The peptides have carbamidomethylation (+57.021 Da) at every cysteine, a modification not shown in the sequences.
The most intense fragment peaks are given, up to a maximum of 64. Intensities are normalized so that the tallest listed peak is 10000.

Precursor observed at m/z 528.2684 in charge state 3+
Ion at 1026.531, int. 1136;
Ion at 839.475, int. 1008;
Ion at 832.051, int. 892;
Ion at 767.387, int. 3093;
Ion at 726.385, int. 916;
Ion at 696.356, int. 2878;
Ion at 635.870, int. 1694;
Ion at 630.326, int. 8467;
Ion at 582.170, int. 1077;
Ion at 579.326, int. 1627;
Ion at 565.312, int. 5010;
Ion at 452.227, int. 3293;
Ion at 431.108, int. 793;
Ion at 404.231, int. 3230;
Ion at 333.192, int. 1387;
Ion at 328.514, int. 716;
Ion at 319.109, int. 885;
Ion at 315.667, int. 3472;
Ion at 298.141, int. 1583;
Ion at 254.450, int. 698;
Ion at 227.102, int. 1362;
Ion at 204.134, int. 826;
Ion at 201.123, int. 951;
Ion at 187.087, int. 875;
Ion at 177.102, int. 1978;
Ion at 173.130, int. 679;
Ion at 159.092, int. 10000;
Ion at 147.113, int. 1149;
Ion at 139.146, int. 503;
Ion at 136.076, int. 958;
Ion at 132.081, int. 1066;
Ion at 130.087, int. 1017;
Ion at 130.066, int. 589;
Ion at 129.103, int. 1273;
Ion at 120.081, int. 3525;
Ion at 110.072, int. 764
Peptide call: HNTVLMAWPEAWK [99%]
PTMs: none
Elemental formula: C74H107N19O18S
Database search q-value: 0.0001
Protein match: Solute carrier family 12 member 7 (Slc12a7, Q9WVL3)
Location: 788-800
Measured neutral mass: 1581.783 Da
Residues the ladder does not order: H1-V4, P9-E10
Annotated peaks: 147.11 -> y1, 333.19 -> y2, 404.23 -> y3, 630.33 -> y5, 315.67 -> y5^2, 452.23 -> b4, 565.31 -> b5, 696.36 -> b6, 767.39 -> b7, 129.10 -> y1-18, 130.09 -> y1-17, 173.13 -> int TV-28, 201.12 -> int TV, 227.10 -> int PE, 298.14 -> int PEA, 110.07 -> imm(H), 159.09 -> imm(W)

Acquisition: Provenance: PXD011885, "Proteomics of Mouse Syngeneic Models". The sample material stems from Mus musculus. Sample details: strain: F9; tumor type: teratocarcinoma; extract: membrane-enriched fraction. Digestion: trypsin. Spectra were recorded on Q Exactive using HCD fragmentation.